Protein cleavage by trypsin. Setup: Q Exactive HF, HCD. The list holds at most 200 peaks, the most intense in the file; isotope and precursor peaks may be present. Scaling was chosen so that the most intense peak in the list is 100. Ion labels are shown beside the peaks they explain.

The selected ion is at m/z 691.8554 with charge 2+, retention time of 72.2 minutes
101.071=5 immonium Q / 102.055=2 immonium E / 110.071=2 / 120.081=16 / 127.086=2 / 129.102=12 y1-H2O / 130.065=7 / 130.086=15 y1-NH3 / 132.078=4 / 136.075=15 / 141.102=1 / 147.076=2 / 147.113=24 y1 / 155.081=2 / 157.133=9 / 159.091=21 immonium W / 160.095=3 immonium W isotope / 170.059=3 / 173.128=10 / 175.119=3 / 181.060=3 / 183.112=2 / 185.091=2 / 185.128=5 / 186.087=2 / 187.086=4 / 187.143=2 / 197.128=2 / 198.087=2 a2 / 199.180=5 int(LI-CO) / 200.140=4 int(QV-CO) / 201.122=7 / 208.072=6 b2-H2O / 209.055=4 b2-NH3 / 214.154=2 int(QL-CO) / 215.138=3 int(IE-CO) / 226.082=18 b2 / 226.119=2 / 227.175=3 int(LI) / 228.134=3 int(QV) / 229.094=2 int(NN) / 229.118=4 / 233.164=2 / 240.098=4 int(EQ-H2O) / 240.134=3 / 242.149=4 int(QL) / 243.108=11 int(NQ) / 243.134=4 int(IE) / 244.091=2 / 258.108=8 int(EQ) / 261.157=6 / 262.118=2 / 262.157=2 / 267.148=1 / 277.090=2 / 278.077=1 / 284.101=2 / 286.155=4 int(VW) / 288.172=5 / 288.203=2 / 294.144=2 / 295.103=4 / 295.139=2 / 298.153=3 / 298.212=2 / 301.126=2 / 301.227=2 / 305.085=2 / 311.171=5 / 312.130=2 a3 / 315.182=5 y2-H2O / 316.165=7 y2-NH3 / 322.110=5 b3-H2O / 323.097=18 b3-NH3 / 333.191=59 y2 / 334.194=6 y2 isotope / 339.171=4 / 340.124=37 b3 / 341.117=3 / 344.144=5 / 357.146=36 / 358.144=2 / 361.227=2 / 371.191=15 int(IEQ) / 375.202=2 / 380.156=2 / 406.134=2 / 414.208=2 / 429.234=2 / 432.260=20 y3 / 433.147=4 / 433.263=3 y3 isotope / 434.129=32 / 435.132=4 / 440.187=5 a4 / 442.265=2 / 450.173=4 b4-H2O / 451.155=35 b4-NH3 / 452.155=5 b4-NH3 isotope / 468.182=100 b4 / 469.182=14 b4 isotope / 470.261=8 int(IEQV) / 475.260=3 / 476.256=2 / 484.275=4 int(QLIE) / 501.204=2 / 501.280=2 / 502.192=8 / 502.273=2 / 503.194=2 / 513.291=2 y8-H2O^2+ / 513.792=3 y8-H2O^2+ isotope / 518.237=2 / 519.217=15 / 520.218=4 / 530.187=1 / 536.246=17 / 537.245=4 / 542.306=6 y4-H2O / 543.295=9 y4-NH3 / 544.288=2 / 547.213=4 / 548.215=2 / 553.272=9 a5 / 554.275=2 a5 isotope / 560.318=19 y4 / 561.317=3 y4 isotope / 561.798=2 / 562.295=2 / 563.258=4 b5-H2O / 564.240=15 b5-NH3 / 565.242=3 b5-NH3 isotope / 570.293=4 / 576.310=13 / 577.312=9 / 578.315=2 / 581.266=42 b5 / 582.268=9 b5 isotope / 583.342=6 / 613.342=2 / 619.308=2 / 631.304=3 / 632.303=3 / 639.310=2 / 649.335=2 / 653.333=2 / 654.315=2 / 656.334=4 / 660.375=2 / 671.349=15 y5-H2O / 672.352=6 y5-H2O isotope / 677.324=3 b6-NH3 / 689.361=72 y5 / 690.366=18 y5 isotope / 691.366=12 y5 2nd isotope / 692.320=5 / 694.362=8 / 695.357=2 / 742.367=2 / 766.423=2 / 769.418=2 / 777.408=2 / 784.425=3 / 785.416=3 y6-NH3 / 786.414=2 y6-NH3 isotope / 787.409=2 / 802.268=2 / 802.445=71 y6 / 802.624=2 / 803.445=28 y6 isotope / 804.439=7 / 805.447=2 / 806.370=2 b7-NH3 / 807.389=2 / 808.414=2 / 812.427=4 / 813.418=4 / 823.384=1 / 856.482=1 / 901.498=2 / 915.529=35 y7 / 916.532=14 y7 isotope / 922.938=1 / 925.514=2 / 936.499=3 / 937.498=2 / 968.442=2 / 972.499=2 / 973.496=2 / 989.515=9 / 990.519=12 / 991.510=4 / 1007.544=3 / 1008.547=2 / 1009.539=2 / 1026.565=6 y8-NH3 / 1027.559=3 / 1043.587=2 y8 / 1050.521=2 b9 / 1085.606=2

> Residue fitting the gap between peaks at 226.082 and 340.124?
The gap comes to 114.042. The residue that fits is asparagine (N), residue mass 114.043.

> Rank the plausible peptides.
[Gln->pyro-Glu]-QNNQLIEQVWK
Conf.: 0.99
Probable second peptide in the scan: GSLQDGPGANAIWNITNVSR, 3+, precursor 690.68. Ions: y1 175.119, y4 475.260, y5 576.310, b11 968.442, y8 989.515